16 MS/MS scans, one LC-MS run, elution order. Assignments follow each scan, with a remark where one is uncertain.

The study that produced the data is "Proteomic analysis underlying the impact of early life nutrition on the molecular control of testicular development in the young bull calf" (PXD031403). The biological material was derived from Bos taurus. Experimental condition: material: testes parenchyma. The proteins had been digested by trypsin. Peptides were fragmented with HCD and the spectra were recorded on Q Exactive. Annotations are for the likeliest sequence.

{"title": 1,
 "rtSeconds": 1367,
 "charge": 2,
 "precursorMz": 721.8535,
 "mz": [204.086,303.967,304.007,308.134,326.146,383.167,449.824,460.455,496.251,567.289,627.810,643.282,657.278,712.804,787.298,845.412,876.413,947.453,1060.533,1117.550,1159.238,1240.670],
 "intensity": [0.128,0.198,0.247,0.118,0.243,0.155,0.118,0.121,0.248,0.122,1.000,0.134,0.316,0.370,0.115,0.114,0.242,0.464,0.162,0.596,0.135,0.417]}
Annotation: y8+ 876.413, y9+ 947.453, y10+ 1060.533, y11+ 1117.550, y12++ 627.810, b3+ 326.146, b4+ 383.167, b5+ 496.251, b6+ 567.289, b3-H2O+ 308.134
Top candidate: TSHGLANSGDSQLR - probable
Observed mass: 1441.692 Da | Stretches of unproven order: T1-S2, N7-R14

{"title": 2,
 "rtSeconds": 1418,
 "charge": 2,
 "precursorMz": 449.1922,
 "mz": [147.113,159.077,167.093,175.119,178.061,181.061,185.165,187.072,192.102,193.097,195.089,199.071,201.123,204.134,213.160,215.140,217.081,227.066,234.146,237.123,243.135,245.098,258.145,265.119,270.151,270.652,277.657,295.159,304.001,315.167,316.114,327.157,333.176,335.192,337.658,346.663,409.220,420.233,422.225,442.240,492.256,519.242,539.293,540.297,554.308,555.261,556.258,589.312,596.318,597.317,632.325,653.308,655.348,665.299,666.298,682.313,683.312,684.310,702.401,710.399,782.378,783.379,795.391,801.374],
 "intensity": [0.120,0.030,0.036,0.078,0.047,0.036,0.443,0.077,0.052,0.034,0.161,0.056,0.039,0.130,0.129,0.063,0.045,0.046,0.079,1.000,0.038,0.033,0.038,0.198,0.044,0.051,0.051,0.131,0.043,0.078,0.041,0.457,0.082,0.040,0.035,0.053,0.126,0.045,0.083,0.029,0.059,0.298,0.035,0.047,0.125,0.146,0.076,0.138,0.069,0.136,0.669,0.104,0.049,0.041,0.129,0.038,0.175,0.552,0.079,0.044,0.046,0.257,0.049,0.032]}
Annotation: y1+ 175.119, y3+ 409.220, y4+ 556.258, y5+ 653.308, y5++ 327.157, y4-CH4SO+ 492.256, y5-CH4SO+ 589.312, y5-CH4SO++ 295.159, b2-H2O+ 227.066, a2+ 217.081
Top candidate: EDPM(ox)SFR - probable
Observed mass: 896.370 Da | Stretches of unproven order: E1-D2, S5-F6

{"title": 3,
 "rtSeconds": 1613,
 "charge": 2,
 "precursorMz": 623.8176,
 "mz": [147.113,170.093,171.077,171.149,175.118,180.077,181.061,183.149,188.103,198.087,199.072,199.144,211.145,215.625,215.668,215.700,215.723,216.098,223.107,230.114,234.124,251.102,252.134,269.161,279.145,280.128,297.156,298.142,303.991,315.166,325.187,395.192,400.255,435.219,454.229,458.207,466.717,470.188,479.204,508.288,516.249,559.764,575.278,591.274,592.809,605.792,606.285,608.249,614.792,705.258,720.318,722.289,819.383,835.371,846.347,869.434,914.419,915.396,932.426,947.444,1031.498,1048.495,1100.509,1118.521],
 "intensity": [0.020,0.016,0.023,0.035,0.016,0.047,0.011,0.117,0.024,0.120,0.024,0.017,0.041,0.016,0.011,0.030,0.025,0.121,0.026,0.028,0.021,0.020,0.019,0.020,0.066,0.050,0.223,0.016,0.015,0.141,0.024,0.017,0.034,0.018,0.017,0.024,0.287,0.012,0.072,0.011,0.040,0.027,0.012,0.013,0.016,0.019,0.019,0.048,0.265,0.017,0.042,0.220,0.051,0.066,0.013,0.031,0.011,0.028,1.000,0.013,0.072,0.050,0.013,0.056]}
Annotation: y1+ 175.118, y5+ 591.274, y6+ 720.318, y7+ 819.383, y8+ 947.444, y9+ 1048.495, b2+ 199.144, a2+ 171.149
Top candidate: VVTQVEEASER - probable
Observed mass: 1245.621 Da | Stretches of unproven order: E7-E10
Probable second peptide in the scan: QSVPINESC(cam)GR, charge 2, m/z 623.80; its peaks: b2+ 216.098, b3+ 315.166, y4+ 479.204, y5+ 608.249, y6+ 722.289, y7+ 835.371, y8+ 932.426, y9+ 1031.498, y10+ 1118.521

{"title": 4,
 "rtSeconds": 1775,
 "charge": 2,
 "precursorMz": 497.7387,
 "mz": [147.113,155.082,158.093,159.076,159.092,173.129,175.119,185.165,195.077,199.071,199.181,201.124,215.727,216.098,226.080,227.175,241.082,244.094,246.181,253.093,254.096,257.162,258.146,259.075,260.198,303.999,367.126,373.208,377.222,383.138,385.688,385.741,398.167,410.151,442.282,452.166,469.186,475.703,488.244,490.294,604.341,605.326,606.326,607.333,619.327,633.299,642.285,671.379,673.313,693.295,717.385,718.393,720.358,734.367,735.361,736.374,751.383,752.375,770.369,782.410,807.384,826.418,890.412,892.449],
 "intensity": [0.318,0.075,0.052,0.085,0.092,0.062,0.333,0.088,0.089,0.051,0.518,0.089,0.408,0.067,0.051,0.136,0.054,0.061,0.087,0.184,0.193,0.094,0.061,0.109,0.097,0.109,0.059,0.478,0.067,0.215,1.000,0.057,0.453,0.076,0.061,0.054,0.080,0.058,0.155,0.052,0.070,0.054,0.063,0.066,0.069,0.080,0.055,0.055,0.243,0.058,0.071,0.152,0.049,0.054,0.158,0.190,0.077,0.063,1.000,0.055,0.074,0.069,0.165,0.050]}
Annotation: y1+ 147.113, y2+ 246.181, y3+ 377.222, y6+ 751.383, b2+ 244.094, b2-H2O+ 226.080, a2+ 216.098
Top candidate: NEM(ox)NIMVK - probable
Observed mass: 993.463 Da | Stretches of unproven order: N1-E2, M3-I5

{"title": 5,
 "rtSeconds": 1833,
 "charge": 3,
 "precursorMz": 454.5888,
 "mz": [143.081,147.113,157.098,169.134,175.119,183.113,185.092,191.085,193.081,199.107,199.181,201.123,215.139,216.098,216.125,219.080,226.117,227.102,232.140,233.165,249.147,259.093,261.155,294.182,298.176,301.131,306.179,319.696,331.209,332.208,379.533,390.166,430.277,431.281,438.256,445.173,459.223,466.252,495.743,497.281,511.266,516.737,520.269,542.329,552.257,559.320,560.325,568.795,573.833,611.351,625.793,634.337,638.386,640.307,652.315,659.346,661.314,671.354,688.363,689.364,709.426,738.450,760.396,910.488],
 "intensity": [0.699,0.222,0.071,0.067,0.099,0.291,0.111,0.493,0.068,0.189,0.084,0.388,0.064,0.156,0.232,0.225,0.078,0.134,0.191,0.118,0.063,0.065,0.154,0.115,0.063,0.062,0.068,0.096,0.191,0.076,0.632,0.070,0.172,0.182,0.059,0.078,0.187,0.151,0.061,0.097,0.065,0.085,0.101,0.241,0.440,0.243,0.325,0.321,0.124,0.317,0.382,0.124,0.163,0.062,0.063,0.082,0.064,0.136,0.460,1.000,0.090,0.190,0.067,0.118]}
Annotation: y1+ 147.113, y2+ 261.155, y5+ 542.329, y7+ 738.450, y8++ 438.256, y11++ 573.833, b2+ 216.098
Top candidate: SQAVTHPVPLANK - probable
Observed mass: 1360.745 Da | Stretches of unproven order: S1-Q2, A3-T5, P7-V8, P9-A11
Probable second peptide in the scan: SMEEVVGR, charge 2, m/z 453.72; its peaks: y1+ 175.119, b2+ 219.080, y2+ 232.140, y3+ 331.209, y4+ 430.277, y5+ 559.320, y6+ 688.363

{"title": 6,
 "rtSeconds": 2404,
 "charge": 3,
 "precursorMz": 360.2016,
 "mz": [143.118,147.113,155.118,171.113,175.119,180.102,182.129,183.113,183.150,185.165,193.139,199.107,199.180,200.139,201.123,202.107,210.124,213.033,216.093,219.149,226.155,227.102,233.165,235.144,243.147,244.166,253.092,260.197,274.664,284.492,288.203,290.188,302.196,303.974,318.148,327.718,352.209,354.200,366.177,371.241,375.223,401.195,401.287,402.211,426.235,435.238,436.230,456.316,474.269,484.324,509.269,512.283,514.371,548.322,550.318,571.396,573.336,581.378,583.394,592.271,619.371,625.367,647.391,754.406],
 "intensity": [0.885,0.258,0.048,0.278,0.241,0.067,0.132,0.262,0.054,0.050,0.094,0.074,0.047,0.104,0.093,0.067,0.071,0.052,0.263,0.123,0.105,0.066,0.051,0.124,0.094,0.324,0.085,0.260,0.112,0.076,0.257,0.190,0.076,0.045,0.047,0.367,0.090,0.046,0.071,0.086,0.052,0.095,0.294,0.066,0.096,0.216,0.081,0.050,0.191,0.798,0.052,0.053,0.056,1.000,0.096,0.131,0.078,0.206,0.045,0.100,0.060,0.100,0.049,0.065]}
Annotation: y1+ 147.113, y2+ 260.197, y3+ 375.223, y4+ 512.283, y5+ 625.367, y6+ 754.406, y7++ 426.235, y7+++ 284.492, b2-H2O+ 210.124, b7-H2O++ 401.195, a2+ 200.139, prec-H2O+++ 354.200
Top candidate: QVPELHDLK - probable
Observed mass: 1077.583 Da | Stretches of unproven order: Q1-V2

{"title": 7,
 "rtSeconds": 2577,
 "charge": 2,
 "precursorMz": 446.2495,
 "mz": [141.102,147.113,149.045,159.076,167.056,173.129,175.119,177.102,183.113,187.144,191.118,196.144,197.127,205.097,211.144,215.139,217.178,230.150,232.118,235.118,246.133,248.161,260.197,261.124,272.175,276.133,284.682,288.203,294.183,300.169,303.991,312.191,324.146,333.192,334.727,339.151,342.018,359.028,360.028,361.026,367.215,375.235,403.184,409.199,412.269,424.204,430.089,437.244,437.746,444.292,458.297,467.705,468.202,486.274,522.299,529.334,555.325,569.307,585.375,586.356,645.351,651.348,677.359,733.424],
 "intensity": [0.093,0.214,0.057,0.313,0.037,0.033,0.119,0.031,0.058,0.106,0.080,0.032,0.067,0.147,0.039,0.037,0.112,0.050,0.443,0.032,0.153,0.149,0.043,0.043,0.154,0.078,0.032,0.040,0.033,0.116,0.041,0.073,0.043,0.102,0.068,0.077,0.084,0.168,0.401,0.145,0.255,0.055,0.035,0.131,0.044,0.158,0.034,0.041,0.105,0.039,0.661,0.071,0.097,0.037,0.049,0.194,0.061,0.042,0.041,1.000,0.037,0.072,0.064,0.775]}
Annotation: y1+ 147.113, y2+ 248.161, y4+ 458.297, y5+ 529.334, y6+ 586.356, y7+ 733.424, y7++ 367.215, b2+ 159.076, y2-H2O+ 230.150, prec-H2O++ 437.244, int. FG-CO 177.102, int. LT-CO 187.144, int. LT-H2O 197.127, int. FG 205.097, int. PL 211.144, int. LT 215.139, int. AFG 276.133, int. PLT-H2O 294.183, int. PLT 312.191
Top candidate: SAFGAPLTK - confident
Observed mass: 890.484 Da | Stretches of unproven order: S1-A2, P6-L7

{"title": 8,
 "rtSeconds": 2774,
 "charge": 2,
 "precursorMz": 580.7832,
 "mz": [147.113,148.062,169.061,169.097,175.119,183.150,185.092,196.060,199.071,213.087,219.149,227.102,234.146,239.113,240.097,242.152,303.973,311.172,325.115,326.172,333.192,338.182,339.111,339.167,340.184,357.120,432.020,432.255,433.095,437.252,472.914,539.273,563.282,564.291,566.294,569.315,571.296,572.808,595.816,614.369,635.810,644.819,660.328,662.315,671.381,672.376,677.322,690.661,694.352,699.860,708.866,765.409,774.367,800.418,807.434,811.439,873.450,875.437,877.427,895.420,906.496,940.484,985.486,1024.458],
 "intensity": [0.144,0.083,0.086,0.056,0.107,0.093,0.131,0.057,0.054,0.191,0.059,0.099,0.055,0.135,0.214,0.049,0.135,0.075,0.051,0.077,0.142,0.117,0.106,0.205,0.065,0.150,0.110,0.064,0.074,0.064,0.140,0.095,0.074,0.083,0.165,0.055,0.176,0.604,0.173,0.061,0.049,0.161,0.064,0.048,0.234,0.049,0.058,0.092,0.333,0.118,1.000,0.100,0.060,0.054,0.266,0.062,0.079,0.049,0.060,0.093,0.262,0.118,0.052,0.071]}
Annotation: y1+ 147.113, y2+ 333.192, y5+ 614.369, y6+ 671.381, y7+ 800.418, b2-H2O+ 169.061
Top candidate: EGSSEGPAIWK - probable
Observed mass: 1159.552 Da | Stretches of unproven order: E1-S4, P7-I9
Probable second peptide in the scan: DPLPELHEELHREK, charge 3, m/z 581.30; its peaks: b2+ 213.087, b3+ 326.172, y3+ 432.255, y4+ 569.315, y6+ 811.439, y7+ 940.484

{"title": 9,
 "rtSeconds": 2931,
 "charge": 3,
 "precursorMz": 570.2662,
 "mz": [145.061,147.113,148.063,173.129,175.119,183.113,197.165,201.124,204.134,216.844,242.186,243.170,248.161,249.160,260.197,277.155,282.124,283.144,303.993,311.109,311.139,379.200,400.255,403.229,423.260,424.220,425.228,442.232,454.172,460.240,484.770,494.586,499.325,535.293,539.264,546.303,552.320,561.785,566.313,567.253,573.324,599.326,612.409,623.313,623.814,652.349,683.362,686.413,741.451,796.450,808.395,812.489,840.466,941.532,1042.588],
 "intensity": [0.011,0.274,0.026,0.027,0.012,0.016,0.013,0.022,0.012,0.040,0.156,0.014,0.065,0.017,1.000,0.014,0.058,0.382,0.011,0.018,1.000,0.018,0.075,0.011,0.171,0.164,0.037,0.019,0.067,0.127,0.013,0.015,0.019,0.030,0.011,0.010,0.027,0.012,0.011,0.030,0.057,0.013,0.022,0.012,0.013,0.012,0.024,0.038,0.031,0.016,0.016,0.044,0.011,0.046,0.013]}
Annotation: y1+ 175.119, y5+ 599.326, y8+ 840.466, y6-H2O+ 652.349
Top candidate: EM(ox)TAM(ox)C(cam)LGLAHSLSR - possible
Observed mass: 1707.777 Da

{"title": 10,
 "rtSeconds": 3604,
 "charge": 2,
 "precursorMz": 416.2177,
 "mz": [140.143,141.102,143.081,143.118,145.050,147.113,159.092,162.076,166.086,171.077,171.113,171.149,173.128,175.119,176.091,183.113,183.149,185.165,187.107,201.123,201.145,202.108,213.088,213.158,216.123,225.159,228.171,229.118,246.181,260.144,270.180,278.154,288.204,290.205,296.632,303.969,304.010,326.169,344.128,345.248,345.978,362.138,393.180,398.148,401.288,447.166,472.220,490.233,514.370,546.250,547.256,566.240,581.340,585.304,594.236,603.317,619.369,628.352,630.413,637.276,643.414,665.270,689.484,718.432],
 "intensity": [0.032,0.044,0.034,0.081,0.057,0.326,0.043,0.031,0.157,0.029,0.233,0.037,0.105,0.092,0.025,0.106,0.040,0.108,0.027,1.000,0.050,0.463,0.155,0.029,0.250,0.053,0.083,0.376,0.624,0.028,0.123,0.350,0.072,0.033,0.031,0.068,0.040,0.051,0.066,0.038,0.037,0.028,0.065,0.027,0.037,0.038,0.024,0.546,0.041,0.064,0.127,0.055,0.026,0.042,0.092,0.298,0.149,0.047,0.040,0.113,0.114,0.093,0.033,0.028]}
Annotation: y1+ 147.113, y2+ 278.154, y3+ 393.180, y4+ 490.233, y5+ 603.317, b2+ 229.118, y2-H2O+ 260.144, y4-H2O+ 472.220, y5-H2O+ 585.304, a2+ 201.123, int. LPD 326.169, int. PDM 344.128
Top candidate: DLLPDMK - confident
Observed mass: 830.421 Da | Stretches of unproven order: D1-L2

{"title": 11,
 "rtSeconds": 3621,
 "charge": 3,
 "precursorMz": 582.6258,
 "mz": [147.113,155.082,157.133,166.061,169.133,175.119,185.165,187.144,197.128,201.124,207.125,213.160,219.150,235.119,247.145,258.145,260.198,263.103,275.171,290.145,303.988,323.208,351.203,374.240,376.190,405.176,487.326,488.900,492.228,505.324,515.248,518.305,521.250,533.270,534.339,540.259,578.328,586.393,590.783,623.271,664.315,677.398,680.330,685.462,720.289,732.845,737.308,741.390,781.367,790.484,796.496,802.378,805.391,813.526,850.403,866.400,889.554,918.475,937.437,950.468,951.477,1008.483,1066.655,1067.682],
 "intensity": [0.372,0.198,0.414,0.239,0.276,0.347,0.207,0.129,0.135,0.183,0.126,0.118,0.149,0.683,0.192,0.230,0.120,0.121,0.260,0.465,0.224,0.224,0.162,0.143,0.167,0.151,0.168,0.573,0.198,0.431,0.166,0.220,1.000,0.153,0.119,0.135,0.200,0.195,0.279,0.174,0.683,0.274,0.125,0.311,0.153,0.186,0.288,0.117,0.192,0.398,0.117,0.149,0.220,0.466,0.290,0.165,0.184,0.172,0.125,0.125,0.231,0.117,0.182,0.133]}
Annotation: y1+ 175.119, y2+ 290.145, y3+ 405.176, y4+ 533.270, y5+ 680.330, y6++ 376.190, y7+ 866.400, y8+ 937.437, y9+ 1008.483, y10++ 540.259, y11++ 590.783, y12++ 664.315, y13++ 732.845, y13+++ 488.900, y14++ 781.367, y14+++ 521.250, a2+ 157.133
Top candidate: AIPHFTAAADAFKDDR - confident
Observed mass: 1744.856 Da | Stretches of unproven order: A1-I2

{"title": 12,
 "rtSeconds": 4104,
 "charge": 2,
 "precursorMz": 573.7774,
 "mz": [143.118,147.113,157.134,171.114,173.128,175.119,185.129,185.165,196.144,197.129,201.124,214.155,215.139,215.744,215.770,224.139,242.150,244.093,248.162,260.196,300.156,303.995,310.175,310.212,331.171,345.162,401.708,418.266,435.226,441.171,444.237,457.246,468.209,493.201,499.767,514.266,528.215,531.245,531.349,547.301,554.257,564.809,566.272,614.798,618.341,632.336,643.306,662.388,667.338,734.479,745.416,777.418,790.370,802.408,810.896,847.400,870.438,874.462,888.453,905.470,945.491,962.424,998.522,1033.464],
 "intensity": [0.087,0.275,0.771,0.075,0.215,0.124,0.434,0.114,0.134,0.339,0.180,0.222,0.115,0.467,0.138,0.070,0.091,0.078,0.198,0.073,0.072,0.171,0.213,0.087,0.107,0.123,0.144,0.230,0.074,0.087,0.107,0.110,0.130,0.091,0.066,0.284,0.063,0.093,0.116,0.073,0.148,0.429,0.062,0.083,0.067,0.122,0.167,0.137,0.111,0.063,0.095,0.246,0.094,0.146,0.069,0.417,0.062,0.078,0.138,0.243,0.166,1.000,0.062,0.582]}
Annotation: y1+ 147.113, y2+ 310.175, y3+ 457.246, y4+ 514.266, y5+ 643.306, y6+ 790.370, y7+ 847.400, y8+ 962.424, y9+ 1033.464, b2+ 185.129, b3+ 300.156, a2+ 157.134, int. ADG 244.093
Top candidate: LADGFEGFYK - confident
Observed mass: 1145.540 Da | Stretches of unproven order: none

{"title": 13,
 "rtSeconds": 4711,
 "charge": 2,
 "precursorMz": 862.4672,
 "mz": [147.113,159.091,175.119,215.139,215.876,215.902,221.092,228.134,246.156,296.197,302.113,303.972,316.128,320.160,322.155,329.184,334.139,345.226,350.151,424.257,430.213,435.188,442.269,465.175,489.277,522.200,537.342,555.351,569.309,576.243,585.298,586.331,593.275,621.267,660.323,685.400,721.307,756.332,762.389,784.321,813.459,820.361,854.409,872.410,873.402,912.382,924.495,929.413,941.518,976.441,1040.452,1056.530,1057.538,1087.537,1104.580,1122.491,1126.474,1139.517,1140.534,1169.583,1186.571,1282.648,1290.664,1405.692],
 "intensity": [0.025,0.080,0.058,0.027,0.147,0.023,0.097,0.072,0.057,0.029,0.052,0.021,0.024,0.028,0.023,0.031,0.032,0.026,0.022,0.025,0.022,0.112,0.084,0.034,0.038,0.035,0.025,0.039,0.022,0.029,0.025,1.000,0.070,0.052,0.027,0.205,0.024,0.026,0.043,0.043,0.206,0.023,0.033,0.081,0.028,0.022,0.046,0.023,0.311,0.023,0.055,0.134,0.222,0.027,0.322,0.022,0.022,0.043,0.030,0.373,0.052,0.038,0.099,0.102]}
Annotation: y1+ 175.119, y5+ 660.323, y7+ 872.410, y10+ 1169.583, y10++ 585.298, y11+ 1282.648, b2+ 215.139, b4+ 442.269, b5+ 555.351, y7-H2O+ 854.409, b3-H2O+ 296.197, b4-H2O+ 424.257, b5-H2O+ 537.342
Top candidate: LTVQIPTVPDEVQER - probable
Observed mass: 1722.920 Da | Stretches of unproven order: L1-T2, V3-Q4, P6-V8, P9-D10, E11-E14
Probable second peptide in the scan: YGVDWYQQVPGSGLR, charge 2, m/z 862.93; its peaks: b2+ 221.092, b3+ 320.160, y3+ 345.226, b4+ 435.188, y5+ 489.277, y6+ 586.331, b5+ 621.267, y7+ 685.400, y8+ 813.459, b7+ 912.382, y9+ 941.518, b8+ 1040.452, y10+ 1104.580, b9+ 1139.517, y11+ 1290.664, y12+ 1405.692

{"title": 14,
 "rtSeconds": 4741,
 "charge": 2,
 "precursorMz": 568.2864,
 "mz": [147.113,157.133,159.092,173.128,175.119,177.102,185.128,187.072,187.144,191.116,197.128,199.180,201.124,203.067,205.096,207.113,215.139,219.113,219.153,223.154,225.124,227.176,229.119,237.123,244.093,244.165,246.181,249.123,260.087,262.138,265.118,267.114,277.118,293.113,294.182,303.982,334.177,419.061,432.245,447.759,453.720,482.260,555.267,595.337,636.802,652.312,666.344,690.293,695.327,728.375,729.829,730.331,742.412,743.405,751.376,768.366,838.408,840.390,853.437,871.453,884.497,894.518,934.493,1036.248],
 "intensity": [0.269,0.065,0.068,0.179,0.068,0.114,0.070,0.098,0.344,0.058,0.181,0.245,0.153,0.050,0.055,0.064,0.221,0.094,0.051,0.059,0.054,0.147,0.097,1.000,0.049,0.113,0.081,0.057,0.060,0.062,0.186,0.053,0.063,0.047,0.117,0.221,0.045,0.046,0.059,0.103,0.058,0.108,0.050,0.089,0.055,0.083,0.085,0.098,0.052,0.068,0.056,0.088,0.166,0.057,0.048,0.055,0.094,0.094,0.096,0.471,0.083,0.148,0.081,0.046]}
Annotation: y1+ 147.113, y2+ 294.182, y4+ 482.260, y6+ 742.412, y7+ 871.453, b2+ 265.118, y7-H2O+ 853.437, a2+ 237.123
Top candidate: TYEFLSTFK - confident
Observed mass: 1134.558 Da | Stretches of unproven order: T1-Y2, F4-L5, S6-T7

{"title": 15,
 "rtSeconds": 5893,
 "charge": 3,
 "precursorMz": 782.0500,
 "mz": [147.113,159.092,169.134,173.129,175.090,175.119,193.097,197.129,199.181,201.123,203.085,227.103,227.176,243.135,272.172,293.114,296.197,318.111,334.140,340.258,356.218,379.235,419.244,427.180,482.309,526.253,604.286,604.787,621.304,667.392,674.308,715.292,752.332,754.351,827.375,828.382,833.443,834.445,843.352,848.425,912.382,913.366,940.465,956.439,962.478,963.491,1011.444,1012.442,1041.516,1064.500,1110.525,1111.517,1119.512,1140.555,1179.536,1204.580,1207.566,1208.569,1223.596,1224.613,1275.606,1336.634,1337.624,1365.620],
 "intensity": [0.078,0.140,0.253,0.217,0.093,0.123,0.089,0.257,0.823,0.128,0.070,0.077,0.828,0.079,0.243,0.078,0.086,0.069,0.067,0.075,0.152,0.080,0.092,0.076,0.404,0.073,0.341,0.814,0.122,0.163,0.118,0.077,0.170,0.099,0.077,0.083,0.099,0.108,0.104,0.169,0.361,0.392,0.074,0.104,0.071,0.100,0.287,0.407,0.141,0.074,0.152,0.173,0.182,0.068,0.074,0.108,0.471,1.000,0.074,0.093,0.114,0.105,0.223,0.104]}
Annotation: y1+ 175.119, y2+ 272.172, y4+ 482.309, y6+ 667.392, y9+ 1041.516, y10+ 1204.580, y11+ 1275.606, b2+ 203.085, b3+ 318.111, b8+ 843.352, b9+ 956.439, b11+ 1140.555, a2+ 175.090
Top candidate: AMDPEAEVLLAYEMNGQPLPR - probable
Observed mass: 2343.128 Da | Stretches of unproven order: A1-M2, P4-V8, E13-N15, G16-Q17, P18-L19

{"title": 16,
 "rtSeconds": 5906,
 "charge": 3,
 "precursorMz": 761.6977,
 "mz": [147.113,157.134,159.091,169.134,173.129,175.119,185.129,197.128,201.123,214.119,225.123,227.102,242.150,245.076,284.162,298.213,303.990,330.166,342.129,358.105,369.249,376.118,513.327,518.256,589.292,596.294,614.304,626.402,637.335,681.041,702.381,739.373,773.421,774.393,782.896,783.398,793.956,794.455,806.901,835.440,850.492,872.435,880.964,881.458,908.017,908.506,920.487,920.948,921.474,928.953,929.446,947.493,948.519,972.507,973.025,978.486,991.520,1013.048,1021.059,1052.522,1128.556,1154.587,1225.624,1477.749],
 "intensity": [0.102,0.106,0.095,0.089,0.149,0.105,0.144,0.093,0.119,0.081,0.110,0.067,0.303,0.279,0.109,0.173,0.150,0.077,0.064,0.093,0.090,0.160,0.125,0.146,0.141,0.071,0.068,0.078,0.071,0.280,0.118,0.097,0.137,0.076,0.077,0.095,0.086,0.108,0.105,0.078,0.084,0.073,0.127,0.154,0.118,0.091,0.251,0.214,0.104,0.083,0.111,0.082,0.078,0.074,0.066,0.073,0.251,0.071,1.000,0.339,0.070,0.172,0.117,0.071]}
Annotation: y1+ 147.113, y8+ 1052.522, y12+ 1477.749, y12++ 739.373, y13++ 782.896, b2+ 245.076, b3+ 376.118, y8-NH3++ 518.256, y15-NH3++ 872.435, b3-H2O+ 358.105, y13++ M+1 783.398
Top candidate: EDMFPVSPSQIPDVHFFYK - probable
Observed mass: 2282.071 Da | Stretches of unproven order: E1-D2, F4-V6, P8-I11, P12-Y18